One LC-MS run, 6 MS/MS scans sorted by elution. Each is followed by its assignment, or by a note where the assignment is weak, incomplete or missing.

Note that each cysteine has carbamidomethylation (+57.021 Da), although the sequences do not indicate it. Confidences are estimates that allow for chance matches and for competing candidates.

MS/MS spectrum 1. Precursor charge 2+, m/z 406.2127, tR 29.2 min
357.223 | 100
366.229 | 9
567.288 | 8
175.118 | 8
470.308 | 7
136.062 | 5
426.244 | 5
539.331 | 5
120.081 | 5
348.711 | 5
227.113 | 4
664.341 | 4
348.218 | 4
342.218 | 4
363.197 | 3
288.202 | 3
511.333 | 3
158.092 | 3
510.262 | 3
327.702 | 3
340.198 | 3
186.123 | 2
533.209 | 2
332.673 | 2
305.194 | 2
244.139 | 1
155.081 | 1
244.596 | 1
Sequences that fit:
  GKVGKS(ph)R, tentative
Identified fragments: prec-H3PO4++ at 357.223; y1+ at 175.118; b5+ at 470.308; b6-H3PO4+ at 539.331; b4+ at 342.218; y1-NH3+ at 158.092; b2+ at 186.123; y2-H3PO4+ at 244.139

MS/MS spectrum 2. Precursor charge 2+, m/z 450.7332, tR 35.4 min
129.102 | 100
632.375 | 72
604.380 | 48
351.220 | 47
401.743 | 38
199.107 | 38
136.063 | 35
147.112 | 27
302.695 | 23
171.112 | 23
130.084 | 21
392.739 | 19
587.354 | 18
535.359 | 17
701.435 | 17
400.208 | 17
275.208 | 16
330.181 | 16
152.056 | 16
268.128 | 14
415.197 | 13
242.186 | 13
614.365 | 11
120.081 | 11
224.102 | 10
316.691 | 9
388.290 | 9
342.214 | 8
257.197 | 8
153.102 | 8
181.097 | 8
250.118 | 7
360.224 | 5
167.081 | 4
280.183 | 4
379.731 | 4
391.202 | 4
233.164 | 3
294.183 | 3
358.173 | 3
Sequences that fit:
  TPS(ph)FLKK, confident
Identified fragments: y1-H2O+ at 129.102; y5-H3PO4+ at 604.380; y6-H3PO4++ at 351.220; prec-H3PO4++ at 401.743; b2+ at 199.107; y1+ at 147.112; y5-H3PO4++ at 302.695; a2+ at 171.112; y1-NH3+ at 130.084; y4+ at 535.359; y6-H3PO4+ at 701.435; y6++ at 400.208; y2+ at 275.208; b3-H3PO4+ at 268.128; b4-H3PO4+ at 415.197; internal LK at 242.186; immonium F at 120.081; y3+ at 388.290; y2-H2O+ at 257.197; b2-H2O+ at 181.097; y6-H2O++ at 391.202

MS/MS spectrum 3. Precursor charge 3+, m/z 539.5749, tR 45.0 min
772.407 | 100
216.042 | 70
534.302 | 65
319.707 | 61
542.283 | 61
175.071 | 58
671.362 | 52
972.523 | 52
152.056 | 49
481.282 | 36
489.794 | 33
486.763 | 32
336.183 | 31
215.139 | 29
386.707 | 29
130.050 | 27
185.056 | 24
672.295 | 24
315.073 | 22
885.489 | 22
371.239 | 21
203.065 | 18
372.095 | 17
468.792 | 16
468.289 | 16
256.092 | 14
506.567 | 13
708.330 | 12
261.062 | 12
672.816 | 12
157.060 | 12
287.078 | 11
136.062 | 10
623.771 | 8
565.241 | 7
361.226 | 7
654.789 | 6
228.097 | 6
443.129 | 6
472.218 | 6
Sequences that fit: no reliable match

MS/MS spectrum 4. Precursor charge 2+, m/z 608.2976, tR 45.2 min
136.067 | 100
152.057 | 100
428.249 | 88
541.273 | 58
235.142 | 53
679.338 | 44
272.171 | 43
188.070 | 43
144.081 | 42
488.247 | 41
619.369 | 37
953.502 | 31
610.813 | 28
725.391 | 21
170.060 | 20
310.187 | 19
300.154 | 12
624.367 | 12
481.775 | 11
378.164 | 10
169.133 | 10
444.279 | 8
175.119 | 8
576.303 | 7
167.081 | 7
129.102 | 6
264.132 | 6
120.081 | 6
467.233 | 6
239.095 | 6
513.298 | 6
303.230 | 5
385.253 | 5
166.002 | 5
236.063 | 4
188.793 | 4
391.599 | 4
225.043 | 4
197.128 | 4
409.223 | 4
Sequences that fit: unassigned

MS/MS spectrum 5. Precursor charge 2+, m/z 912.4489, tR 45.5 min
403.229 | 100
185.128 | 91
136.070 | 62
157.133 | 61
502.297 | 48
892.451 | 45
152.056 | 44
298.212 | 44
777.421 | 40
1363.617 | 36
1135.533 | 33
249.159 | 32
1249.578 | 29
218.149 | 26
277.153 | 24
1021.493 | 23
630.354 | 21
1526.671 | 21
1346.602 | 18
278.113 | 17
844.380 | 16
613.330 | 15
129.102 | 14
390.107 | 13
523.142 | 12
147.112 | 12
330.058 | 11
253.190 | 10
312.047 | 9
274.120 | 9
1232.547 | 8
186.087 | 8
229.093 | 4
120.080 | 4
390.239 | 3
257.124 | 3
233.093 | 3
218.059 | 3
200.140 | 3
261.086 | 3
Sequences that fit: none found

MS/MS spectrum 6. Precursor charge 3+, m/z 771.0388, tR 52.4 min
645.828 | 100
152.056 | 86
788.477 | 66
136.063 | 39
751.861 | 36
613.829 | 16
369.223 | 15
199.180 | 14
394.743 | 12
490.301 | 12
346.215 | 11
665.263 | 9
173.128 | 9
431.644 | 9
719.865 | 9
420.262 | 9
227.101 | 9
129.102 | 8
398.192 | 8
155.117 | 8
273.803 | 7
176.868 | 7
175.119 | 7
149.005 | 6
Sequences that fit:
  LSSLNLT(ph)PDPEM(ox)EPPPKPPR, tentative
  LS(ph)SLNLTPDPEM(ox)EPPPKPPR, doubtful
  LSS(ph)LNLTPDPEM(ox)EPPPKPPR, doubtful
Identified fragments, assuming the first: y11++ at 645.828; y7+ at 788.477; y13++ at 751.861; y11-CH4SO++ at 613.829; y3+ at 369.223; y7++ at 394.743; y6++ at 346.215; a2+ at 173.128; y13-CH4SO++ at 719.865; internal PPPK at 420.262; internal PE at 227.101; y1+ at 175.119

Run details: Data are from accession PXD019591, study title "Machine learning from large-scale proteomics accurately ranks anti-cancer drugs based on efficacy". Source species: Homo sapiens. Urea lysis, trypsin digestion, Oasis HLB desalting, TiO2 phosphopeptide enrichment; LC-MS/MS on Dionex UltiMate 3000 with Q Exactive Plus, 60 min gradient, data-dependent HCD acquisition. Recorded for this sample: material: cancer cell line. Enzymatic digestion was performed using trypsin. Which instrument? Q Exactive Plus.